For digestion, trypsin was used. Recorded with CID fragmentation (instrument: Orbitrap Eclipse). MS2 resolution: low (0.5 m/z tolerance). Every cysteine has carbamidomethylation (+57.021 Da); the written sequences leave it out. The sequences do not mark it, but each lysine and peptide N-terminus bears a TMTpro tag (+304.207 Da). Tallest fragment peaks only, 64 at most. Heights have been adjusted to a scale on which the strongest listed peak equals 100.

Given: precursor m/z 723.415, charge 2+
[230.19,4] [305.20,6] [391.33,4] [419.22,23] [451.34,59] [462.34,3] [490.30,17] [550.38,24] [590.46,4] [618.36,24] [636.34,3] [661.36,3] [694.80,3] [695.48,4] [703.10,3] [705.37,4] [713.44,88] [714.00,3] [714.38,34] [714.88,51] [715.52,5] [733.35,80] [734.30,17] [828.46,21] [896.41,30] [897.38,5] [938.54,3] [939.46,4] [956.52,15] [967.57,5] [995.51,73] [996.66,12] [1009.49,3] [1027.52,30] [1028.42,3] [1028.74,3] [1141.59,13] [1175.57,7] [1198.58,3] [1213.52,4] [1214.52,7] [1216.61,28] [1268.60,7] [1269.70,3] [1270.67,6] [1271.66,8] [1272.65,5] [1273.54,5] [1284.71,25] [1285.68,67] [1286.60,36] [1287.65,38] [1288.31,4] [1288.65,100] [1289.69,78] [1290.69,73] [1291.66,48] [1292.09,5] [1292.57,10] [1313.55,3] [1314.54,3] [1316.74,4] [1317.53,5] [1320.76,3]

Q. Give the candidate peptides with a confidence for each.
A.
1. NAQDYVK, almost certain

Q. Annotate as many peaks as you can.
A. 391.33 [a1] | 419.22 [b1] | 451.34 [y1] | 462.34 [a2] | 490.30 [b2] | 550.38 [y2] | 590.46 [a3] | 618.36 [b3] | 695.48 [y3-H2O] | 705.37 [a4] | 713.44 [y3] | 714.88 [precursor-H2O²⁺] | 733.35 [b4] | 734.30 [b4 13C] | 828.46 [y4] | 896.41 [b5] | 897.38 [b5 13C] | 938.54 [y5-H2O] | 939.46 [y5-NH3] | 956.52 [y5] | 967.57 [a6] | 995.51 [b6] | 996.66 [b6 13C] | 1009.49 [y6-H2O] | 1027.52 [y6] | 1028.42 [y6 13C]

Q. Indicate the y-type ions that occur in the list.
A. y1, y2, y3, y4, y5 and y6.

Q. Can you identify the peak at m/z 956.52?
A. m/z 956.52 corresponds to y5, i.e. the last 5 residues (QDYVK), charge 1+.

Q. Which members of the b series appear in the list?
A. b1, b2, b3, b4, b5 and b6.